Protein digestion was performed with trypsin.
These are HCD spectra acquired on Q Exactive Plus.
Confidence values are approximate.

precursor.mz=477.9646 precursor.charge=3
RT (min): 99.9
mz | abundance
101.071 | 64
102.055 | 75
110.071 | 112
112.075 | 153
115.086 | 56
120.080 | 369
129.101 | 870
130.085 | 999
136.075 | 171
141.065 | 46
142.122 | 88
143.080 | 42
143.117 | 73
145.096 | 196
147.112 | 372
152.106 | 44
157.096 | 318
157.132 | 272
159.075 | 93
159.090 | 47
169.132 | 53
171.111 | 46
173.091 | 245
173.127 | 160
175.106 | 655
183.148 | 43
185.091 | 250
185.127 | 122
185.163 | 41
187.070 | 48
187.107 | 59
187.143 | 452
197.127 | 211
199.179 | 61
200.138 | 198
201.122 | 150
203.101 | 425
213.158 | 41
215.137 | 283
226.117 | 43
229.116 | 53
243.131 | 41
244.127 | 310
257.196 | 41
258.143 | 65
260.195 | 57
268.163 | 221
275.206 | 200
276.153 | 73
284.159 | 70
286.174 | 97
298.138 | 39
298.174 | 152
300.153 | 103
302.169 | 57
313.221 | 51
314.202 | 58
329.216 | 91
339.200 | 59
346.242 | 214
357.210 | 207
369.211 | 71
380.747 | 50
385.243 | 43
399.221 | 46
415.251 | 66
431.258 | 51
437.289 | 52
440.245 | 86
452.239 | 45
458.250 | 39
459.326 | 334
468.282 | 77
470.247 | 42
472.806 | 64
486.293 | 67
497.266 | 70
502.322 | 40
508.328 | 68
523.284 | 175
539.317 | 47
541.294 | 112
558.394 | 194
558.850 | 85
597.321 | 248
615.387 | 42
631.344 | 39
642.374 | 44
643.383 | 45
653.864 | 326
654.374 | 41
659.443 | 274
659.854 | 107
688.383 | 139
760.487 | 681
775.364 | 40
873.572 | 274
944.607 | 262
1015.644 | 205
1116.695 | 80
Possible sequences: unidentified
Neutral mass: 1430.872 Da